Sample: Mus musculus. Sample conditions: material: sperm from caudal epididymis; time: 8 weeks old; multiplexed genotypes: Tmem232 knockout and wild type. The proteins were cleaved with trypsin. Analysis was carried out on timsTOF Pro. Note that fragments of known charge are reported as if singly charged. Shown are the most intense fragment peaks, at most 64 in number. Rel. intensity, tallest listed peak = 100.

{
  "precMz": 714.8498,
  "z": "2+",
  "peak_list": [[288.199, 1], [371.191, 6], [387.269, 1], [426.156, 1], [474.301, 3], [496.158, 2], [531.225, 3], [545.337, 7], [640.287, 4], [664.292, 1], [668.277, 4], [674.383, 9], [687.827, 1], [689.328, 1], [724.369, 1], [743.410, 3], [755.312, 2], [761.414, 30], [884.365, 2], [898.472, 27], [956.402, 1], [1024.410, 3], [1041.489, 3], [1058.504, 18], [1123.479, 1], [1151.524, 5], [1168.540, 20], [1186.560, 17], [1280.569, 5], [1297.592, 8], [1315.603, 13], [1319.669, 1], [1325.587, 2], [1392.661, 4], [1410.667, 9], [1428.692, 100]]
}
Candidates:
1. LEQC[Carbamidomethyl]HSEASVLR 0.99
Mods: carbamidomethylation on C4
Elemental formula: C58H97N19O21S
Calculated mass: 1427.6827 Da
Matched intensity: 89%
Cleavages seen: 10 of 11
Protein: Acrosin-binding protein (Acrbp, Q3V140)
Precursor neutral mass: 1427.685 Da
Residues whose order the peaks leave open: L11-R12
Fragment annotation:
| m/z | ion |
|---|---|
| 1428.69 | precursor+ |
| 761.41 | y7+ |
| 898.47 | y8+ |
| 1168.54 | y10-H2O+ |
| 1058.50 | y9+ |
| 1186.56 | y10+ |
| 1315.60 | y11+ |
| 674.38 | y6+ |
| 1297.59 | y11-H2O+ |
| 545.34 | y5+ |
| 371.19 | b3+ |
| 640.29 | a5+ |
| 668.28 | b5+ |
| 474.30 | y4+ |
| 743.41 | y7-H2O+ |
| 531.23 | b4+ |
| 1024.41 | b9-H2O+ |
| 755.31 | b6+ |
| 884.37 | b7+ |
| 288.20 | y2+ |
| 387.27 | y3+ |
| 1123.48 | b10-H2O+ |
| 426.16 | internal QC[Carbamidomethyl]H |